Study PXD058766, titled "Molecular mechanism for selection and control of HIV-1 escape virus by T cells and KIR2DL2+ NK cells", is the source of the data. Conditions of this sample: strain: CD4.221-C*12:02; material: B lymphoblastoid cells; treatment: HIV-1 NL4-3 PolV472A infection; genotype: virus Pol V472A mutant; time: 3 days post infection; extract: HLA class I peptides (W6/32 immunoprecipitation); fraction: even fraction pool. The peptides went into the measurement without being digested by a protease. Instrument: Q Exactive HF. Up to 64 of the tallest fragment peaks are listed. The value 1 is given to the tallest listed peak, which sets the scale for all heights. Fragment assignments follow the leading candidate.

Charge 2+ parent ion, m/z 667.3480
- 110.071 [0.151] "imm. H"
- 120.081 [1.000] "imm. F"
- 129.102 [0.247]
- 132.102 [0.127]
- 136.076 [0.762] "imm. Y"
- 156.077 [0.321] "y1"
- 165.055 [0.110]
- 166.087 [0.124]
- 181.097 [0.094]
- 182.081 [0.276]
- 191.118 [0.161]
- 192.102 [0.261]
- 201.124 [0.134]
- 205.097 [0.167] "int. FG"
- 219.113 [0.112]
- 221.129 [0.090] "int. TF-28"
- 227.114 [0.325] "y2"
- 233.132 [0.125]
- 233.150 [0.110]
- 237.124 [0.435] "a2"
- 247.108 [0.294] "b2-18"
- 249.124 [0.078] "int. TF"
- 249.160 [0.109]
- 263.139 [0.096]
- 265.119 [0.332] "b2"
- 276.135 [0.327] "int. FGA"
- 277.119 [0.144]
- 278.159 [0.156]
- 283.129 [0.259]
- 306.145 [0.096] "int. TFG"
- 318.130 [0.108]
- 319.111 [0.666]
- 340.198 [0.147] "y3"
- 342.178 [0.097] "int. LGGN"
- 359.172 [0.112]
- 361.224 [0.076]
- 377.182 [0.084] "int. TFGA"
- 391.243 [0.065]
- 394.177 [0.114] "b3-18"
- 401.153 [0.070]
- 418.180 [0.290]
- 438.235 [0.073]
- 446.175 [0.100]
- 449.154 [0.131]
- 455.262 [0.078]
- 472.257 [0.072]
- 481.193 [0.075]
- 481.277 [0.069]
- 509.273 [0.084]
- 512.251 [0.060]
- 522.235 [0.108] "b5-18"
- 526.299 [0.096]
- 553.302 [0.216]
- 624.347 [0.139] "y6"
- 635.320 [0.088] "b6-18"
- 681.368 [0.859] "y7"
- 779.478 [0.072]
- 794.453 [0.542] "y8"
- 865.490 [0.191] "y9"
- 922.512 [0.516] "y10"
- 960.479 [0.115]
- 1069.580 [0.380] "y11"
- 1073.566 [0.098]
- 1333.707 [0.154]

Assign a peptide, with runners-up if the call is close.
* YTFGALGGNLIAH (99%)

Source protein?
Protein sel-1 homolog 1 (SEL1L, Q9UBV2, Homo sapiens), residues 282 to 294.